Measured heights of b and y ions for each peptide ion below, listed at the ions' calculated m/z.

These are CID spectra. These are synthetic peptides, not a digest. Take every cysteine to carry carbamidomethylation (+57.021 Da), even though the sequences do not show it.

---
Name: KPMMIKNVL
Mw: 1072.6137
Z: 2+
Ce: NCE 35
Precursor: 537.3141
data:
- [226.155, 106, "b(2)"]
- [231.170, 57, "y(2)"]
- [237.158, 1, "y(4)++"]
- [301.164, 1, "b(5)++"]
- [345.213, 18, "y(3)"]
- [357.195, 74, "b(3)"]
- [359.220, 6, "y(6)++"]
- [365.211, 9, "b(6)++"]
- [422.233, 90, "b(7)++"]
- [424.740, 15, "y(7)++"]
- [471.767, 1000, "b(8)++"]
- [473.267, 524, "y(8)++"]
- [473.308, 524, "y(4)"]
- [488.236, 139, "b(4)"]
- [586.392, 141, "y(5)"]
- [601.320, 523, "b(5)"]
- [717.433, 188, "y(6)"]
- [729.415, 323, "b(6)"]
- [843.458, 62, "b(7)"]
- [848.473, 141, "y(7)"]
- [942.526, 24, "b(8)"]
- [945.526, 348, "y(8)"]

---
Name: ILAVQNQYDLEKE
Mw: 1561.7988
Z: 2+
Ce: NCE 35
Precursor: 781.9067
data:
- [227.175, 114, "b(2)"]
- [276.155, 298, "y(2)"]
- [298.213, 322, "b(3)"]
- [397.281, 160, "b(4)"]
- [405.198, 232, "y(3)"]
- [518.282, 277, "y(4)"]
- [519.741, 65, "y(8)++"]
- [525.340, 172, "b(5)"]
- [583.770, 108, "y(9)++"]
- [633.304, 627, "y(10)++"]
- [633.309, 627, "y(5)"]
- [639.382, 104, "b(6)"]
- [668.823, 509, "y(11)++"]
- [708.380, 31, "b(12)++"]
- [725.365, 156, "y(12)++"]
- [767.441, 146, "b(7)"]
- [796.372, 314, "y(6)"]
- [924.431, 199, "y(7)"]
- [930.504, 182, "b(8)"]
- [1038.474, 873, "y(8)"]
- [1045.531, 362, "b(9)"]
- [1158.615, 316, "b(10)"]
- [1166.532, 809, "y(9)"]
- [1265.601, 427, "y(10)"]
- [1287.658, 1000, "b(11)"]
- [1336.638, 693, "y(11)"]
- [1415.753, 10, "b(12)"]
- [1449.722, 11, "y(12)"]

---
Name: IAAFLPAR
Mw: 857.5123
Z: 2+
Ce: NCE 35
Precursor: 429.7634
data:
- [175.119, 10, "y(1)"]
- [185.128, 369, "b(2)"]
- [246.156, 7, "y(2)"]
- [256.166, 201, "b(3)"]
- [302.184, 108, "y(5)++"]
- [337.703, 111, "y(6)++"]
- [343.209, 371, "y(3)"]
- [373.221, 53, "y(7)++"]
- [403.234, 233, "b(4)"]
- [456.293, 349, "y(4)"]
- [516.318, 247, "b(5)"]
- [603.361, 350, "y(5)"]
- [613.371, 7, "b(6)"]
- [674.398, 1000, "y(6)"]
- [684.408, 8, "b(7)"]
- [745.436, 150, "y(7)"]

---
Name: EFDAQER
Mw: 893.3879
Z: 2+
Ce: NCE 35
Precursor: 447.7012
data:
- [175.119, 417, "y(1)"]
- [252.132, 22, "y(4)++"]
- [277.118, 74, "b(2)"]
- [304.162, 1000, "y(2)"]
- [383.180, 253, "y(6)++"]
- [392.145, 71, "b(3)"]
- [432.220, 973, "y(3)"]
- [463.182, 78, "b(4)"]
- [503.257, 238, "y(4)"]
- [591.241, 83, "b(5)"]
- [618.284, 315, "y(5)"]
- [720.284, 292, "b(6)"]
- [765.353, 153, "y(6)"]

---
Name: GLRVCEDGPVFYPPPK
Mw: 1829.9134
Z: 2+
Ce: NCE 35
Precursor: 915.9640
data:
- [327.214, 8, "b(3)"]
- [341.218, 196, "y(3)"]
- [426.282, 7, "b(4)"]
- [438.271, 539, "y(4)"]
- [444.206, 5, "b(8)++"]
- [501.276, 9, "y(9)++"]
- [542.266, 34, "b(10)++"]
- [586.313, 14, "b(5)"]
- [601.334, 68, "y(5)"]
- [615.800, 18, "b(11)++"]
- [623.311, 23, "y(11)++"]
- [697.332, 32, "b(12)++"]
- [715.356, 58, "b(6)"]
- [745.858, 17, "b(13)++"]
- [748.403, 48, "y(6)"]
- [794.385, 41, "b(14)++"]
- [830.383, 867, "b(7)"]
- [847.471, 23, "y(7)"]
- [887.404, 43, "b(8)"]
- [887.453, 43, "y(15)++"]
- [944.524, 20, "y(8)"]
- [984.457, 12, "b(9)"]
- [1001.545, 570, "y(9)"]
- [1083.525, 53, "b(10)"]
- [1116.572, 39, "y(10)"]
- [1230.594, 150, "b(11)"]
- [1245.615, 4, "y(11)"]
- [1393.657, 1000, "b(12)"]
- [1405.646, 17, "y(12)"]
- [1490.710, 90, "b(13)"]
- [1504.714, 16, "y(13)"]
- [1660.815, 1, "y(14)"]

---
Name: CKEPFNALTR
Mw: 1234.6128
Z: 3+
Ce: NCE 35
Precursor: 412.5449
data:
- [138.587, 1, "y(2)++"]
- [145.070, 1, "b(2)++"]
- [175.119, 30, "y(1)"]
- [195.129, 30, "y(3)++"]
- [230.648, 32, "y(4)++"]
- [258.118, 65, "b(4)++"]
- [276.167, 500, "y(2)"]
- [287.669, 177, "y(5)++"]
- [289.133, 41, "b(2)"]
- [331.652, 258, "b(5)++"]
- [361.203, 20, "y(6)++"]
- [388.673, 222, "b(6)++"]
- [389.251, 1000, "y(3)"]
- [409.730, 1, "y(7)++"]
- [418.175, 31, "b(3)"]
- [424.192, 290, "b(7)++"]
- [460.288, 688, "y(4)"]
- [474.251, 28, "y(8)++"]
- [480.734, 132, "b(8)++"]
- [515.228, 106, "b(4)"]
- [531.258, 27, "b(9)++"]
- [538.298, 25, "y(9)++"]
- [574.331, 553, "y(5)"]
- [662.297, 198, "b(5)"]
- [721.399, 8, "y(6)"]
- [776.340, 21, "b(6)"]
- [818.452, 3, "y(7)"]
- [847.377, 35, "b(7)"]
- [947.495, 1, "y(8)"]
- [960.461, 1, "b(8)"]

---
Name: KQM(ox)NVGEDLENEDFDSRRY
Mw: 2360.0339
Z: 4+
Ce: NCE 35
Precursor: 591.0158
data:
- [182.081, 38, "y(1)"]
- [194.443, 1, "y(4)+++"]
- [202.602, 1, "b(3)++"]
- [232.786, 2, "y(5)+++"]
- [257.161, 5, "b(2)"]
- [259.623, 21, "b(4)++"]
- [281.808, 3, "y(6)+++"]
- [291.161, 32, "y(4)++"]
- [309.157, 121, "b(5)++"]
- [320.151, 7, "y(7)+++"]
- [337.668, 54, "b(6)++"]
- [363.165, 10, "y(8)+++"]
- [401.179, 13, "y(9)+++"]
- [402.189, 82, "b(7)++"]
- [404.196, 33, "b(3)"]
- [422.209, 41, "y(6)++"]
- [444.193, 26, "y(10)+++"]
- [459.703, 98, "b(8)++"]
- [479.723, 48, "y(7)++"]
- [481.888, 106, "y(11)+++"]
- [494.283, 22, "y(3)"]
- [516.245, 236, "b(9)++"]
- [518.239, 215, "b(4)"]
- [520.230, 118, "y(12)+++"]
- [544.244, 53, "y(8)++"]
- [563.245, 58, "y(13)+++"]
- [580.766, 101, "b(10)++"]
- [601.265, 349, "y(9)++"]
- [615.275, 44, "y(15)+++"]
- [617.308, 137, "b(5)"]
- [637.788, 58, "b(11)++"]
- [665.787, 1000, "y(10)++"]
- [674.329, 72, "b(6)"]
- [675.294, 37, "b(17)+++"]
- [696.342, 14, "y(5)"]
- [702.301, 33, "y(17)+++"]
- [702.309, 33, "b(12)++"]
- [722.329, 245, "y(11)++"]
- [779.842, 540, "y(12)++"]
- [803.372, 57, "b(7)"]
- [833.357, 2, "b(14)++"]
- [843.411, 10, "y(6)"]
- [844.363, 193, "y(13)++"]
- [872.874, 782, "y(14)++"]
- [890.870, 10, "b(15)++"]
- [918.399, 84, "b(8)"]
- [922.408, 4, "y(15)++"]
- [934.386, 1, "b(16)++"]
- [958.438, 2, "y(7)"]
- [979.430, 16, "y(16)++"]
- [1012.437, 27, "b(17)++"]
- [1031.483, 6, "b(9)"]
- [1201.523, 1, "y(9)"]
- [1274.568, 1, "b(11)"]

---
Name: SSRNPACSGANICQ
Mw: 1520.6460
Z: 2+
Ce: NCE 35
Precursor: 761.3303
data:
- [307.107, 401, "y(2)"]
- [331.172, 80, "b(3)"]
- [387.172, 5, "b(7)++"]
- [420.191, 94, "y(3)"]
- [445.215, 241, "b(4)"]
- [459.198, 11, "b(9)++"]
- [534.234, 129, "y(4)"]
- [542.268, 37, "b(5)"]
- [551.738, 43, "b(11)++"]
- [605.271, 52, "y(5)"]
- [608.280, 200, "b(12)++"]
- [613.305, 331, "b(6)"]
- [662.293, 167, "y(6)"]
- [674.298, 173, "y(12)++"]
- [688.296, 807, "b(13)++"]
- [749.325, 259, "y(7)"]
- [773.336, 328, "b(7)"]
- [860.368, 232, "b(8)"]
- [909.355, 240, "y(8)"]
- [917.389, 82, "b(9)"]
- [980.392, 27, "y(9)"]
- [988.427, 392, "b(10)"]
- [1077.445, 285, "y(10)"]
- [1102.469, 243, "b(11)"]
- [1191.488, 92, "y(11)"]
- [1215.553, 1000, "b(12)"]
- [1347.589, 2, "y(12)"]
- [1375.584, 159, "b(13)"]

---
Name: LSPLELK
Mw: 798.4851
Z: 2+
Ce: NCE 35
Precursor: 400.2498
data:
- [147.113, 3, "y(1)"]
- [201.123, 407, "b(2)"]
- [260.197, 50, "y(2)"]
- [298.176, 1, "b(3)"]
- [300.192, 849, "y(5)++"]
- [343.708, 7, "y(6)++"]
- [389.239, 5, "y(3)"]
- [411.260, 2, "b(4)"]
- [502.324, 10, "y(4)"]
- [540.303, 29, "b(5)"]
- [599.376, 1000, "y(5)"]
- [653.387, 5, "b(6)"]
- [686.408, 39, "y(6)"]

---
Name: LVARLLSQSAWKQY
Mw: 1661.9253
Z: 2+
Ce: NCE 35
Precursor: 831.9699
data:
- [284.197, 4, "b(3)"]
- [310.140, 37, "y(2)"]
- [377.253, 10, "b(7)++"]
- [438.235, 101, "y(3)"]
- [440.298, 35, "b(4)"]
- [441.282, 8, "b(8)++"]
- [484.798, 5, "b(9)++"]
- [499.241, 1, "y(8)++"]
- [520.317, 6, "b(10)++"]
- [553.382, 43, "b(5)"]
- [555.783, 4, "y(9)++"]
- [612.325, 3, "y(10)++"]
- [613.356, 43, "b(11)++"]
- [624.314, 65, "y(4)"]
- [666.466, 207, "b(6)"]
- [677.404, 28, "b(12)++"]
- [690.375, 12, "y(11)++"]
- [695.351, 28, "y(5)"]
- [725.894, 32, "y(12)++"]
- [741.433, 1000, "b(13)++"]
- [753.498, 66, "b(7)"]
- [775.428, 13, "y(13)++"]
- [782.383, 68, "y(6)"]
- [881.557, 172, "b(8)"]
- [910.442, 12, "y(7)"]
- [968.589, 104, "b(9)"]
- [997.474, 110, "y(8)"]
- [1039.626, 472, "b(10)"]
- [1110.558, 14, "y(9)"]
- [1223.642, 12, "y(10)"]
- [1225.705, 645, "b(11)"]
- [1353.800, 331, "b(12)"]
- [1379.743, 8, "y(11)"]
- [1450.780, 8, "y(12)"]

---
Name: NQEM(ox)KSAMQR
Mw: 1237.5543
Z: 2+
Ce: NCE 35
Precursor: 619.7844
data:
- [175.119, 79, "y(1)"]
- [243.109, 144, "b(2)"]
- [303.178, 73, "y(2)"]
- [324.145, 31, "b(5)++"]
- [360.695, 54, "y(6)++"]
- [372.151, 121, "b(3)"]
- [403.179, 44, "b(7)++"]
- [434.212, 115, "y(7)++"]
- [434.218, 115, "y(3)"]
- [498.734, 168, "y(8)++"]
- [505.255, 269, "y(4)"]
- [532.729, 177, "b(9)++"]
- [562.763, 192, "y(9)++"]
- [592.287, 1000, "y(5)"]
- [647.282, 28, "b(5)"]
- [720.382, 137, "y(6)"]
- [734.314, 54, "b(6)"]
- [805.351, 65, "b(7)"]
- [867.418, 183, "y(7)"]
- [936.391, 37, "b(8)"]
- [996.460, 146, "y(8)"]
- [1064.450, 512, "b(9)"]
- [1124.519, 3, "y(9)"]